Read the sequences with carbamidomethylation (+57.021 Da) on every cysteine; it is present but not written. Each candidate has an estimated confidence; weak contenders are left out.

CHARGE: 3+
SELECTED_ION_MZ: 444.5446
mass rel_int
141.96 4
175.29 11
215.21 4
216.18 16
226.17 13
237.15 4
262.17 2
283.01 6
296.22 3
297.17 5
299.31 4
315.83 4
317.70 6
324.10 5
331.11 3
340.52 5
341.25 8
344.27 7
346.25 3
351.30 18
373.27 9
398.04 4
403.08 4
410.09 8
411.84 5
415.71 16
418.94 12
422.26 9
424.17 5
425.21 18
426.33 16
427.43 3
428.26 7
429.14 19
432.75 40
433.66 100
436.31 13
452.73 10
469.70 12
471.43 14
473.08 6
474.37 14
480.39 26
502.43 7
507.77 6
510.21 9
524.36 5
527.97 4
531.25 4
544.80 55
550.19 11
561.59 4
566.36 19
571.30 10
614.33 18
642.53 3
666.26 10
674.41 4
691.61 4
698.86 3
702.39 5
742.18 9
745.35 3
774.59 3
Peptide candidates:
- NEEEEARDALR: 99%
Modifications: none
Elemental formula: C52H86N18O23
Precursor mass error: +0.5 ppm
Share of listed intensity explained: 29%
Cleavages seen: 7 of 10
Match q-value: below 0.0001
Precursor neutral mass: 1330.612 Da
Residues the ladder does not order: N1-E2, D8-L10
Fragment matches:
ion	m/z
y1	175.29
a2	216.18
b2-H2O	226.17
y5 2+	315.83
y3-H2O	341.25
y6 2+	351.30
b3	373.27
y7 2+	415.71
y4	474.37
y8 2+	480.39
b4	502.43
y9 2+	544.80
b6	702.39

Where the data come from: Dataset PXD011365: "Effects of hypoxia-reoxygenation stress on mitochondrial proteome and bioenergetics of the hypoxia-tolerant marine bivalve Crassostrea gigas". The analysed material came from Magallana gigas. Experimental condition: material: gill mitochondria; extract: phosphoprotein-enriched mitochondrial proteins. Digestion protease: trypsin. The fragment scans are low resolution (about ±0.5 m/z).